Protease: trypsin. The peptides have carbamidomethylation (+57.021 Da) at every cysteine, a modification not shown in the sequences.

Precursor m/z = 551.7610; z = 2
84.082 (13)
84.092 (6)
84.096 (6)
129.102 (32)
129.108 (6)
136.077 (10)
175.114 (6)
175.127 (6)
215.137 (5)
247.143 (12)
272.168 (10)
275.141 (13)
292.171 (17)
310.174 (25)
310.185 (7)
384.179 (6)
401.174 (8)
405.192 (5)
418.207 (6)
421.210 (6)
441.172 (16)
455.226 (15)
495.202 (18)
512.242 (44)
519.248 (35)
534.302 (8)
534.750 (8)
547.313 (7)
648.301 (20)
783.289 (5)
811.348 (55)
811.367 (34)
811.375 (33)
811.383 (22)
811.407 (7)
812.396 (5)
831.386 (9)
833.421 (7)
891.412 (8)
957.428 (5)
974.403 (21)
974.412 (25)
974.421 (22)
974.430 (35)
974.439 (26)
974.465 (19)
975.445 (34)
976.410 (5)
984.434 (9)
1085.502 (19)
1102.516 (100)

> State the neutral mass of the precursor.
1101.507 Da [(m/z − 1.00728) × 2].

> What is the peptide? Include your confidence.
KYYETNER (99%)

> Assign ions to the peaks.
p = 1102.516 | y4 = 519.248 | y6 = 811.367 | y7 = 974.421 | y5 = 648.301 | b2 = 292.171 | b3 = 455.226 | b2-NH3 = 275.141 | K-NH3 immonium = 84.082 | Y immonium = 136.077 | y3-NH3 = 401.174 | y3 = 418.207

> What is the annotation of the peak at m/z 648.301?
Ion y5 is the peak at m/z 648.301: the last 5 residues (ETNER), charge 1+.